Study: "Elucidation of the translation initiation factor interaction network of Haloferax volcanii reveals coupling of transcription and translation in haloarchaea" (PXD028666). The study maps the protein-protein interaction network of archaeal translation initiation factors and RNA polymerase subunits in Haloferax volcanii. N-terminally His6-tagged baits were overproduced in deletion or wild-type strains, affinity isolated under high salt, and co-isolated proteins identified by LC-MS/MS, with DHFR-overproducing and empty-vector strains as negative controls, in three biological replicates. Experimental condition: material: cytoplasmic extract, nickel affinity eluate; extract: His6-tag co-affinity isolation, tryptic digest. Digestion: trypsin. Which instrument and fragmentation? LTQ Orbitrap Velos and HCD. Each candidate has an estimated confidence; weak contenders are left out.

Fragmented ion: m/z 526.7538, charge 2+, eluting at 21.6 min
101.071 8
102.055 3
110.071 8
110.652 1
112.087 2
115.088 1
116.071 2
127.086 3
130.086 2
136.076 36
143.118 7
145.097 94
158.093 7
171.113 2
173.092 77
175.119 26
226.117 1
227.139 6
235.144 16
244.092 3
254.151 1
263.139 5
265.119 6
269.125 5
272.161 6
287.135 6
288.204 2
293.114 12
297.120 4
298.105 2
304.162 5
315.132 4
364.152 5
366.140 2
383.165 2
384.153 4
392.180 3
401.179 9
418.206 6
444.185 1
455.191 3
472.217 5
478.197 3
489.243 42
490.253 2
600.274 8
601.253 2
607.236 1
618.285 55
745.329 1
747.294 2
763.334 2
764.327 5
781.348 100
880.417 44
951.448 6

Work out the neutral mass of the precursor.
Neutral mass = 2 × (m/z − 1.00728) = 1051.493 Da.

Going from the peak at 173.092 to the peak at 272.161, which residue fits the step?
Observed 99.069, residue mass 99.068, matched to valine (V).

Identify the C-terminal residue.
Arginine, written R.

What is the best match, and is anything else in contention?
TAVYEANER
Assignment confidence: almost certain, 99%

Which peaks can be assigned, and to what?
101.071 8 ?
102.055 3 imm E
110.071 8 ?
110.652 1 ?
112.087 2 imm R-NH3
115.088 1 ?
116.071 2 ?
127.086 3 ?
130.086 2 ?
136.076 36 imm Y
143.118 7 int. AV-CO
145.097 94 a2
158.093 7 y1-NH3
171.113 2 int. AV
173.092 77 b2
175.119 26 y1
226.117 1 ?
227.139 6 ?
235.144 16 int. VY-CO
244.092 3 int. NE
254.151 1 b3-H2O
263.139 5 int. VY
265.119 6 int. YE-CO
269.125 5 ?
272.161 6 b3
287.135 6 y2-NH3
288.204 2 ?
293.114 12 int. YE
297.120 4 int. EAN-H2O
298.105 2 ?
304.162 5 y2
315.132 4 int. EAN
364.152 5 int. YEA
366.140 2 ?
383.165 2 ?
384.153 4 ?
392.180 3 int. VYE
401.179 9 y3-NH3
418.206 6 y3
444.185 1 ?
455.191 3 ?
472.217 5 y4-NH3
478.197 3 int. YEAN
489.243 42 y4
490.253 2 ?
600.274 8 y5-H2O
601.253 2 y5-NH3
607.236 1 ?
618.285 55 y5
745.329 1 ?
747.294 2 ?
763.334 2 y6-H2O
764.327 5 y6-NH3
781.348 100 y6
880.417 44 y7
951.448 6 y8

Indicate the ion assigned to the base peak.
The peak at m/z 781.348 comes from y6, that is, the last 6 residues (YEANER), charge 1+.

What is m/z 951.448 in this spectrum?
At m/z 951.448 the ion is y8, which denotes the last 8 residues (AVYEANER), charge 1+.

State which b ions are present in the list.
b2 and b3.